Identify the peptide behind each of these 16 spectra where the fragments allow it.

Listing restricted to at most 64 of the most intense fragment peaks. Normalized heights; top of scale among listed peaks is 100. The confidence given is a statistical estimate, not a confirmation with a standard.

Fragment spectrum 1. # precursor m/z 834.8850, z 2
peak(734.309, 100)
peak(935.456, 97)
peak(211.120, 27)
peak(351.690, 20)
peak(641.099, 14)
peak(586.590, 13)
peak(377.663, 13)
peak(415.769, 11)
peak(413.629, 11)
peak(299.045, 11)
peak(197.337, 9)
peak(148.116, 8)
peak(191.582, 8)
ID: ARFDEDPSFQETAR, 60%
Labelled peaks:
b(2)-NH3: 211.12
b(6): 734.31
y(8): 935.46

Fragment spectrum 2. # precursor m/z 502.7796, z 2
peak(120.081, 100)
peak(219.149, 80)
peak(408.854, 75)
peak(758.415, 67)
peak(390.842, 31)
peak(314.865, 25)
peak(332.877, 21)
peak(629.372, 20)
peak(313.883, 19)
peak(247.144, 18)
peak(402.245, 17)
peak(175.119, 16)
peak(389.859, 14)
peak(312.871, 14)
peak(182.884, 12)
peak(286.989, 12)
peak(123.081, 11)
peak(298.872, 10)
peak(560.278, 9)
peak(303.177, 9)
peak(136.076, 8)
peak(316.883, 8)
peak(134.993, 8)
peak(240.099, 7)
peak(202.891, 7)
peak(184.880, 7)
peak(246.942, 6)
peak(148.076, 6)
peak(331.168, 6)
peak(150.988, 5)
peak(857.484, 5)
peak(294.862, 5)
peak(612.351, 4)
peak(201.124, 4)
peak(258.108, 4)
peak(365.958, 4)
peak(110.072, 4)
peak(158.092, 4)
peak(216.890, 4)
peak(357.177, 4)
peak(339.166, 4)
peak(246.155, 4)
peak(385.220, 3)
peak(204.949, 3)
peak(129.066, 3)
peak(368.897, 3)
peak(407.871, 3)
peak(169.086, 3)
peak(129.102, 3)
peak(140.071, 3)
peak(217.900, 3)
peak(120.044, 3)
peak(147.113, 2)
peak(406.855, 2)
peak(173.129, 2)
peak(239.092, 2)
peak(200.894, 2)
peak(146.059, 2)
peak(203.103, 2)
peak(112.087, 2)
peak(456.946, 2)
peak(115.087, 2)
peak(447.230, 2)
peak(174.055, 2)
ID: FVEQVVQR, 99%
Backbone bonds with an ion: 6 of 7
Protein: Phycobilisome rod-core linker polypeptide (Synpcc7942_2030, Q31LK9)
Labelled peaks:
immonium R-NH3: 112.09
immonium F: 120.08
y(1)-NH3: 158.09
y(1): 175.12
a(2): 219.15
int. EQ-H2O: 240.10
b(2): 247.14
int. EQ: 258.11
y(2): 303.18
int. VEQ-H2O: 339.17
int. VEQ: 357.18
y(3)-NH3: 385.22
y(3): 402.25
y(5)-NH3: 612.35
y(5): 629.37
y(6): 758.42
y(7): 857.48

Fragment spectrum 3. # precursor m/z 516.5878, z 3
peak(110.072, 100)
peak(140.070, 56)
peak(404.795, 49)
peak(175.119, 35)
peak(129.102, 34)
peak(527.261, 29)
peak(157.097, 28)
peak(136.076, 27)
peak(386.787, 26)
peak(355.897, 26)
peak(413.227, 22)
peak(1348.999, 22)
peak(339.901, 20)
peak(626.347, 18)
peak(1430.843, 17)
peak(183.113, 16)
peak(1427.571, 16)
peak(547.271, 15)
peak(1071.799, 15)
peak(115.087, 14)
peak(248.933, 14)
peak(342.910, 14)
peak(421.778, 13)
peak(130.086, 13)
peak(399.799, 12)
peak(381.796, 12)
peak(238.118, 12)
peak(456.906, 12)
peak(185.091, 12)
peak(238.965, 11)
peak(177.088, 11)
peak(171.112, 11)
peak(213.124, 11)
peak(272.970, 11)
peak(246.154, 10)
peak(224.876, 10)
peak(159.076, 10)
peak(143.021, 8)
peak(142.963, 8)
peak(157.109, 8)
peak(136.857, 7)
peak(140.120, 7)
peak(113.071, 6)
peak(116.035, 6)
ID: RGQANVTQM(ox)HYAR, 90%
Backbone bonds with an ion: 5 of 12
Labelled peaks:
immonium H: 110.07
immonium Y: 136.08
y(1)-H2O: 157.11
y(1): 175.12
y(2): 246.15
b(4): 413.23
b(5): 527.26
b(6): 626.35

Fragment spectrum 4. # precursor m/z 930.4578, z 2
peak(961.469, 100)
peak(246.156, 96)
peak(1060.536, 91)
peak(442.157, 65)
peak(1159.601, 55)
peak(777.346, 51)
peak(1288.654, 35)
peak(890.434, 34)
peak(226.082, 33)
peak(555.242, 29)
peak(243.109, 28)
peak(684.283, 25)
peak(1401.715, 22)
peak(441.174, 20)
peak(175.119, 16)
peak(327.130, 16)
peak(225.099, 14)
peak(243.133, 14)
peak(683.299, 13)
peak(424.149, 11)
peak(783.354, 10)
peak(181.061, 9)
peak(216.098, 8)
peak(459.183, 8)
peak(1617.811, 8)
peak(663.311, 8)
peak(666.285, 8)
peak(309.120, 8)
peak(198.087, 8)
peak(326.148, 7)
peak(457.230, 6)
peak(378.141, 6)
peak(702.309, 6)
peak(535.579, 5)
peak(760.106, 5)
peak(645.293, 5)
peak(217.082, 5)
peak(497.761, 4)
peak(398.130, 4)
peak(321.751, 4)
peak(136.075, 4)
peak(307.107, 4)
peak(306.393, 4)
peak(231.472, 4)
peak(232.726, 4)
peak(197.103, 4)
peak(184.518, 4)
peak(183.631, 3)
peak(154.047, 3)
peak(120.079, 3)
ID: QNTDLEVVAINNTSDAR, 99%
Backbone bonds with an ion: 11 of 16
Labelled peaks:
y(1): 175.12
int. NT-H2O: 198.09
int. NT: 216.10
int. TD: 217.08
b(2)-H2O: 225.10
b(2)-NH3: 226.08
b(2): 243.11
int. LE: 243.13
y(2): 246.16
b(3)-H2O: 326.15
b(3)-NH3: 327.13
b(4)-H2O: 441.17
b(4)-NH3: 442.16
int. DLEV: 457.23
b(4): 459.18
b(5)-NH3: 555.24
y(6)-H2O: 645.29
y(6): 663.31
b(6)-H2O: 683.30
b(6)-NH3: 684.28
y(7): 777.35
b(7)-NH3: 783.35
y(8): 890.43
y(9): 961.47
y(10): 1060.54
y(11): 1159.60
y(12): 1288.65
y(15): 1617.81

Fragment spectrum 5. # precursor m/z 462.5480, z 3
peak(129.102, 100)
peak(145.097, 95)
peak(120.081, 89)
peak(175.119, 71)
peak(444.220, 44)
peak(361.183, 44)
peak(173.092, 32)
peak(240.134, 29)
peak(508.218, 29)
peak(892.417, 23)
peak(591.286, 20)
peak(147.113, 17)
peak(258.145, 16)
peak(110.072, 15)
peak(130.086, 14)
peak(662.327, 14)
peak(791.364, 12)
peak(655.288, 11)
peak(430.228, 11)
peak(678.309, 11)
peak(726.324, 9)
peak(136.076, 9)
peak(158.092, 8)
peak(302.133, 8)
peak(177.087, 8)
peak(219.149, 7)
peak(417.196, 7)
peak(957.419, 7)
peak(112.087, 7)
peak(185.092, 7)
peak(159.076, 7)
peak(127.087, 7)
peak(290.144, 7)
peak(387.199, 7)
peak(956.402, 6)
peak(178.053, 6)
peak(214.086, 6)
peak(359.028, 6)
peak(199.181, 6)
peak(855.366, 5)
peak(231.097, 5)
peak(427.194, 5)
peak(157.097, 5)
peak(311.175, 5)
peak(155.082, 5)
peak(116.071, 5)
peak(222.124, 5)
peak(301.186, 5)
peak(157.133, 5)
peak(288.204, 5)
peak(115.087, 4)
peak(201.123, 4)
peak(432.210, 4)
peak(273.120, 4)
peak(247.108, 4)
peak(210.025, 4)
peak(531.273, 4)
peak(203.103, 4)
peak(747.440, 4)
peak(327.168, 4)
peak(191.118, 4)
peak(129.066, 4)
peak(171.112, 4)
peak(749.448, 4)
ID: TAEKTEAFM(ox)ADR, 90%
Backbone bonds with an ion: 10 of 11
Labelled peaks:
immonium R-NH3: 112.09
immonium F: 120.08
a(2): 145.10
b(2)-H2O: 155.08
y(1)-NH3: 158.09
b(2): 173.09
y(1): 175.12
int. TE-CO: 203.10
int. TE: 231.10
int. EK-H2O: 240.13
int. EK: 258.15
y(2)-NH3: 273.12
y(2): 290.14
b(3): 302.13
y(3): 361.18
b(4): 430.23
y(4)-CH4SO: 444.22
y(4): 508.22
b(5): 531.27
y(5)-CH4SO: 591.29
y(5): 655.29
y(6)-CH4SO: 662.33
y(6): 726.32
y(7)-CH4SO: 791.36
y(7): 855.37
y(8)-CH4SO: 892.42
y(8): 956.40

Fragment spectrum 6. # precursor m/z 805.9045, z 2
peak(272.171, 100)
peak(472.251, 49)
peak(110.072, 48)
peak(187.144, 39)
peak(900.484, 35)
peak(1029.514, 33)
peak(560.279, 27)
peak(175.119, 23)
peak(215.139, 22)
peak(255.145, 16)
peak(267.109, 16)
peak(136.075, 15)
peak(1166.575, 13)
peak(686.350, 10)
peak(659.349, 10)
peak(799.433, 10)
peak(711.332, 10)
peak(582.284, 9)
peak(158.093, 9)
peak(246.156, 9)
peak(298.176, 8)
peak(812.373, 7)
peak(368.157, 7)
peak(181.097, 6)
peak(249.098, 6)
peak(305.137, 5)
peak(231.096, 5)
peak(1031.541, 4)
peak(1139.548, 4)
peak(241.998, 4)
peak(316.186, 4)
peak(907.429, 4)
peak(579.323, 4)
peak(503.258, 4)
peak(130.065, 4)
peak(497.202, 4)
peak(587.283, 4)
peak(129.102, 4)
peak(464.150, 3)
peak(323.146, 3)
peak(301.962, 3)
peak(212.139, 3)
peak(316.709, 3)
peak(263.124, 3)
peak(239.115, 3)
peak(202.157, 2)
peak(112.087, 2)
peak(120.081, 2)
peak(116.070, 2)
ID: TLTEHETLVDAEPR, 99%
Backbone bonds with an ion: 11 of 13
Protein: NAD(P)H-quinone oxidoreductase chain 4 2 (ndhD2, Q31LR3)
Labelled peaks:
immonium H: 110.07
immonium R-NH3: 112.09
y(1)-NH3: 158.09
y(1): 175.12
a(2): 187.14
b(2): 215.14
int. TE: 231.10
int. EH-CO: 239.12
int. EH-H2O: 249.10
y(2)-NH3: 255.15
int. EH: 267.11
y(2): 272.17
b(3)-H2O: 298.18
b(3): 316.19
int. TEH: 368.16
y(4): 472.25
int. TEHE: 497.20
b(5): 582.28
y(5): 587.28
y(6): 686.35
b(6): 711.33
y(7): 799.43
b(7): 812.37
y(8): 900.48
y(9): 1029.51
b(10): 1139.55
y(10): 1166.58

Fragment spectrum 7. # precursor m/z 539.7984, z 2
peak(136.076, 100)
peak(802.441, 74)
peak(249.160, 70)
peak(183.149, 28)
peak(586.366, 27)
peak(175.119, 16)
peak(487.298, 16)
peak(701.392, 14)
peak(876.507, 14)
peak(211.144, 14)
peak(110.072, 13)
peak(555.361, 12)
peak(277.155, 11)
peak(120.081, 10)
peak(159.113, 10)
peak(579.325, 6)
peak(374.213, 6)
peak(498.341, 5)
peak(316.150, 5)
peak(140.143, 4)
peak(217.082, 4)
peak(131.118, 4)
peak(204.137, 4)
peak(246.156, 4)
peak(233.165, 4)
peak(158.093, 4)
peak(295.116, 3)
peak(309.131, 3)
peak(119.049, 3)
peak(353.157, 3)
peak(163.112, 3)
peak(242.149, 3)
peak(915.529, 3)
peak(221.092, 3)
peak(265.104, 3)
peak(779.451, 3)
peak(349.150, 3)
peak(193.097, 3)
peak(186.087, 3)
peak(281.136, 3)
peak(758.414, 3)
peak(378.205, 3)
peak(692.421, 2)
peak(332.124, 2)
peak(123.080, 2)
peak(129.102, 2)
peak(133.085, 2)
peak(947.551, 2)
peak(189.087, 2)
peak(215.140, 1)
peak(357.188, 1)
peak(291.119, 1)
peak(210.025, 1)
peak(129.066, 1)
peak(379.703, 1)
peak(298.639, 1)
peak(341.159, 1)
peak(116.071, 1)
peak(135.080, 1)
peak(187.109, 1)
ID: YITDVLQAR, 99%
Backbone bonds with an ion: 8 of 8
Labelled peaks:
immonium Y: 136.08
y(1)-NH3: 158.09
y(1): 175.12
int. TD-CO: 189.09
int. IT: 215.14
int. TD: 217.08
int. LQ: 242.15
y(2): 246.16
a(2): 249.16
b(2): 277.16
int. TDV: 316.15
y(3)-NH3: 357.19
y(3): 374.21
b(3): 378.21
y(4): 487.30
y(5): 586.37
y(6): 701.39
y(7): 802.44
y(8): 915.53

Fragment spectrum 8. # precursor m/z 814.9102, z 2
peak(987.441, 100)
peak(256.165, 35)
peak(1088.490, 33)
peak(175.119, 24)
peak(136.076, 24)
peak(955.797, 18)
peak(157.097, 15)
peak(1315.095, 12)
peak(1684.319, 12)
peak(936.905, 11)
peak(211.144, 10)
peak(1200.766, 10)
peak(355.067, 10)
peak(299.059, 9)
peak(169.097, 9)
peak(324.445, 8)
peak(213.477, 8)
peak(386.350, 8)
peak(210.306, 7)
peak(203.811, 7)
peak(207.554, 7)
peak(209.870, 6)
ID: GVVATLTPEEVNEDR, 90%
Backbone bonds with an ion: 5 of 14
Protein: Band 7 protein (SEA0026, Q54705)
Labelled peaks:
b(2): 157.10
y(1): 175.12
b(3): 256.17
y(8): 987.44
y(9): 1088.49

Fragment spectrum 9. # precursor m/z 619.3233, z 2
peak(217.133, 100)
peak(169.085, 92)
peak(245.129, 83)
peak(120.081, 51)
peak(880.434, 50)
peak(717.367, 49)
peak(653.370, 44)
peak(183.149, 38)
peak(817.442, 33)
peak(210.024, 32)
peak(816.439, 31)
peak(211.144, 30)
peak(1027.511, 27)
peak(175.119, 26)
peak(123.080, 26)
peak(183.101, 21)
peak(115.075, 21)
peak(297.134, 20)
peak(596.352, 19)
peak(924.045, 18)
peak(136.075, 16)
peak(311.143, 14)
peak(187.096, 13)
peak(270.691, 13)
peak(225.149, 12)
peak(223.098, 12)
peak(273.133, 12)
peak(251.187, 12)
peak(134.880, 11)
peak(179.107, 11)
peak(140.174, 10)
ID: IPFYGPM(ox)AAVR, 90%
Backbone bonds with an ion: 4 of 10
Labelled peaks:
immonium F: 120.08
immonium Y: 136.08
y(1): 175.12
a(2): 183.15
b(2): 211.14
y(6)-CH4SO: 596.35
y(7)-CH4SO: 653.37
y(7): 717.37
y(8)-CH4SO: 816.44
y(8)-CH4SO M+1: 817.44
y(8): 880.43
y(9): 1027.51

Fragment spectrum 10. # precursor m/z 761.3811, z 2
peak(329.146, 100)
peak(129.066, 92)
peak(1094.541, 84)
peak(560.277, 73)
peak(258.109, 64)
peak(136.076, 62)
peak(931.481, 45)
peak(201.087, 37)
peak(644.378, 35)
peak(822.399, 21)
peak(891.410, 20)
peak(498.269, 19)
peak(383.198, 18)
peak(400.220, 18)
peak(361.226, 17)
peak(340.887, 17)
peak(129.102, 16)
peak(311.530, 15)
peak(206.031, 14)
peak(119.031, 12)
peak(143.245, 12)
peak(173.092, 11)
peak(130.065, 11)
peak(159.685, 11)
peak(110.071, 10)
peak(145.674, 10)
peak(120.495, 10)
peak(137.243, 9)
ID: GAEAVYSAEGQAQIK, 90%
Backbone bonds with an ion: 6 of 14
Protein: LL-diaminopimelate aminotransferase (dapL, Q31PY6)
Labelled peaks:
b(2): 129.07
y(1)-H2O: 129.10
immonium Y: 136.08
int. AE-CO: 173.09
int. AE: 201.09
b(3): 258.11
b(4): 329.15
y(6): 644.38
y(9): 931.48
y(10): 1094.54

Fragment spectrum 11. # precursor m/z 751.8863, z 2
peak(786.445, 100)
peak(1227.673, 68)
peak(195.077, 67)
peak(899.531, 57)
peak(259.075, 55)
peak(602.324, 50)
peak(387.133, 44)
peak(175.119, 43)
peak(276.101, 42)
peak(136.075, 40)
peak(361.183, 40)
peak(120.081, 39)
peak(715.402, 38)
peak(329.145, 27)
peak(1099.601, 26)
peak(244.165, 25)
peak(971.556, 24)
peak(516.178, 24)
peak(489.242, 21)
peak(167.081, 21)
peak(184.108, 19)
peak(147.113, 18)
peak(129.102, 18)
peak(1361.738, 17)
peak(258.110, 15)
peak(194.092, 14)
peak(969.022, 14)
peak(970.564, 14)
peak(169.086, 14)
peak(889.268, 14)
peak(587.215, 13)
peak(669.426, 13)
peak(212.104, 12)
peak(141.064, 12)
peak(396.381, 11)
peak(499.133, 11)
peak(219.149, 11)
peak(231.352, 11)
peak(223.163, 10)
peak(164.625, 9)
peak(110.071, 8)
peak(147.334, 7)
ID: QM(ox)QEAIALLQGER, 99%
Backbone bonds with an ion: 10 of 12
Labelled peaks:
y(1): 175.12
b(2)-CH4SO: 212.10
int. QE: 258.11
b(2)-NH3: 259.08
b(2): 276.10
int. QEA: 329.15
y(3): 361.18
b(3)-NH3: 387.13
y(4): 489.24
b(4)-NH3: 516.18
b(5)-NH3: 587.22
y(5): 602.32
y(6): 715.40
y(7): 786.45
y(8): 899.53
y(9): 970.56
y(10): 1099.60
y(11): 1227.67

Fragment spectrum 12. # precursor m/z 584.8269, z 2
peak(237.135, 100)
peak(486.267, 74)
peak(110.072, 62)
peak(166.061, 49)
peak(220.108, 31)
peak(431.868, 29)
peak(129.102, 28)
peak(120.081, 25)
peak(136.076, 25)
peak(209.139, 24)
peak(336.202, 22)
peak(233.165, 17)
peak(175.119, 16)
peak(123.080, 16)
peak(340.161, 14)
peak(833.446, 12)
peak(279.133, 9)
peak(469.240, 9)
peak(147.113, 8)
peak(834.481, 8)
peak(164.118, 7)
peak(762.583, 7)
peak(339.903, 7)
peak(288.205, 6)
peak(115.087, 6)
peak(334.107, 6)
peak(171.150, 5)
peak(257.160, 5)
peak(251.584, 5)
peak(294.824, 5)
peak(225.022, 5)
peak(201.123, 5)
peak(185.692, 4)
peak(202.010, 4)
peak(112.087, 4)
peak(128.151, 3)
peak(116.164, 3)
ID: VHVAYIPNQK, 90%
Backbone bonds with an ion: 4 of 9
Protein: GTP cyclohydrolase 1 (folE, Q54769)
Labelled peaks:
immonium H: 110.07
y(1)-H2O: 129.10
immonium Y: 136.08
y(1): 147.11
a(2): 209.14
b(2): 237.14
y(2)-H2O: 257.16
b(3): 336.20
int. PNQ: 340.16
y(4)-NH3: 469.24
y(4): 486.27
y(7): 833.45

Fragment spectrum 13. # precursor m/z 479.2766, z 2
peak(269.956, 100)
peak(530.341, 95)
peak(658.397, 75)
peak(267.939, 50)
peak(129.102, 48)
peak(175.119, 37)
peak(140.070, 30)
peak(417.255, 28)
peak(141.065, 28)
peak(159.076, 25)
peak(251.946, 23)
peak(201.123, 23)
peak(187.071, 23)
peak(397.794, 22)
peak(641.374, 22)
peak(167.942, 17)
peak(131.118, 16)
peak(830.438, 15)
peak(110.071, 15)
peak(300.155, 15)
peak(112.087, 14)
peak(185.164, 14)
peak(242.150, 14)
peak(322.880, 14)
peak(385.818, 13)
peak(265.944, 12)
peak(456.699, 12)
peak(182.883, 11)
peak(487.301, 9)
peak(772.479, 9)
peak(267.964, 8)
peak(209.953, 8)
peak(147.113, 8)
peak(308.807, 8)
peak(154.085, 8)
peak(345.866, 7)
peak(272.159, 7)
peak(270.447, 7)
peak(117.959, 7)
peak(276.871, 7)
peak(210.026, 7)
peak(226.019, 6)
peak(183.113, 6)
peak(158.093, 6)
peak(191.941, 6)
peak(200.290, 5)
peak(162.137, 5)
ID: ADIQINRK, 98%
Backbone bonds with an ion: 5 of 7
Protein: Large ribosomal subunit protein bL20 (rplT, Q31NR2)
Labelled peaks:
immonium R-NH3: 112.09
y(1)-H2O: 129.10
y(1): 147.11
a(2): 159.08
b(2): 187.07
a(3): 272.16
b(3): 300.16
y(3): 417.26
y(4): 530.34
y(5)-NH3: 641.37
y(5): 658.40

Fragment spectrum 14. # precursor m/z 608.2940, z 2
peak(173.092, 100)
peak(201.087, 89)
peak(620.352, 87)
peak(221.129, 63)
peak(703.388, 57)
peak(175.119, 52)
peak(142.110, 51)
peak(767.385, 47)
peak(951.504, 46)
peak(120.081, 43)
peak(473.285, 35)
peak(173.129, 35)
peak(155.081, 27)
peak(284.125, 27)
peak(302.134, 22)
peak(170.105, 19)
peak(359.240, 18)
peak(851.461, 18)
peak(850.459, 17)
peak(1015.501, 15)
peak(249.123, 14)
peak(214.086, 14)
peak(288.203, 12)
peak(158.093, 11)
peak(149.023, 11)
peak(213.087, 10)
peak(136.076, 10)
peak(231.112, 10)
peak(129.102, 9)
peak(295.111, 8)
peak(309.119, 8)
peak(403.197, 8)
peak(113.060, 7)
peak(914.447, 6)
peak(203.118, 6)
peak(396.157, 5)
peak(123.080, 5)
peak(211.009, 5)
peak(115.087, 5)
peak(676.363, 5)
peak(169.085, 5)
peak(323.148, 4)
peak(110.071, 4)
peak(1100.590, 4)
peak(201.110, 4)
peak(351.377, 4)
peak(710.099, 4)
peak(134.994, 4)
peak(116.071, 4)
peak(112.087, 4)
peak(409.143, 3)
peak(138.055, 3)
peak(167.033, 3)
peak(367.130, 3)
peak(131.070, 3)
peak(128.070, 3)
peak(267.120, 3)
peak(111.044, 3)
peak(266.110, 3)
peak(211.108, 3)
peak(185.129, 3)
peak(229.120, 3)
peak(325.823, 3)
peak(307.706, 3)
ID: AETFM(ox)FNALR, 99%
Backbone bonds with an ion: 8 of 9
Labelled peaks:
immonium R-NH3: 112.09
immonium F: 120.08
y(1)-NH3: 158.09
a(2): 173.09
y(1): 175.12
int. AL: 185.13
b(2): 201.09
int. TF-CO: 221.13
int. TF-H2O: 231.11
int. TF: 249.12
b(3)-H2O: 284.13
y(2): 288.20
int. FM(ox): 295.11
b(3): 302.13
y(3): 359.24
int. TFM(ox): 396.16
y(4): 473.29
y(5): 620.35
y(6)-CH4SO: 703.39
y(6): 767.39
y(7)-CH4SO: 850.46
y(7)-CH4SO M+1: 851.46
y(7): 914.45
y(8)-CH4SO: 951.50
y(8): 1015.50

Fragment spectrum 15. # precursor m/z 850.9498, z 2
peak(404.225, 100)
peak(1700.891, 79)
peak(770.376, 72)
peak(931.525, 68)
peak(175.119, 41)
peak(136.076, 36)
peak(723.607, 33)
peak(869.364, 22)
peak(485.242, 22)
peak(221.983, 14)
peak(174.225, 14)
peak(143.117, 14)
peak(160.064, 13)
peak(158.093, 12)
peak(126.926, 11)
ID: ARQEGIDTVIVDTAGR, 90%
Backbone bonds with an ion: 4 of 15
Labelled peaks:
y(1)-NH3: 158.09
y(1): 175.12
y(4): 404.23
b(4): 485.24
b(7): 770.38
y(9): 931.53
parent: 1700.89

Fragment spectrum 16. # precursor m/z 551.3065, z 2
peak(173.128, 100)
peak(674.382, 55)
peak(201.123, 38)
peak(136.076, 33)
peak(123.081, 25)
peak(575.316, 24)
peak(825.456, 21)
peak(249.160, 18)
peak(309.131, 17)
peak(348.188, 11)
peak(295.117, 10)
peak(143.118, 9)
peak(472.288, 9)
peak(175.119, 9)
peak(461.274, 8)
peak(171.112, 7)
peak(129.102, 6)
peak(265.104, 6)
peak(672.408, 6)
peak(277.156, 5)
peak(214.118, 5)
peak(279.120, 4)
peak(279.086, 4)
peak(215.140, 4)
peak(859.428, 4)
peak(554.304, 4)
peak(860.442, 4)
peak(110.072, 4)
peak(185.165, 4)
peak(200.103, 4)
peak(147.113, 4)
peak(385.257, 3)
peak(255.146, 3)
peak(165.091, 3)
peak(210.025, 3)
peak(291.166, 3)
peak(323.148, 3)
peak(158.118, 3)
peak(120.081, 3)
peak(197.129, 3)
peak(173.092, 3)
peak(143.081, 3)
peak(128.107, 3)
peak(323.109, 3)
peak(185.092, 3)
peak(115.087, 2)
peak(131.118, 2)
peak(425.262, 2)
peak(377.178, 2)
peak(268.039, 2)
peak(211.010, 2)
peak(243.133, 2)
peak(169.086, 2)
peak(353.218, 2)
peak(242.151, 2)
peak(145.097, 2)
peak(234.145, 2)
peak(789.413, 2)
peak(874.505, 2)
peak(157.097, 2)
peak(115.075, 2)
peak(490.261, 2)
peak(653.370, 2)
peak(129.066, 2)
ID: YITAVEHLR, 95%
Backbone bonds with an ion: 5 of 8
Labelled peaks:
immonium H: 110.07
immonium Y: 136.08
y(1): 175.12
a(2): 249.16
b(2): 277.16
y(3): 425.26
y(4): 554.30
y(5): 653.37
y(7): 825.46

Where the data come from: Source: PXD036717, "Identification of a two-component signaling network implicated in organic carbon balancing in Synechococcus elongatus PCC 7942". The sample analysed here came from Synechococcus elongatus PCC 7942 = FACHB-805. Enzymatic digestion was performed using trypsin. The instrument in this experiment was Q Exactive. Fragment peaks have been charge-reduced to 1+ wherever their charge could be determined.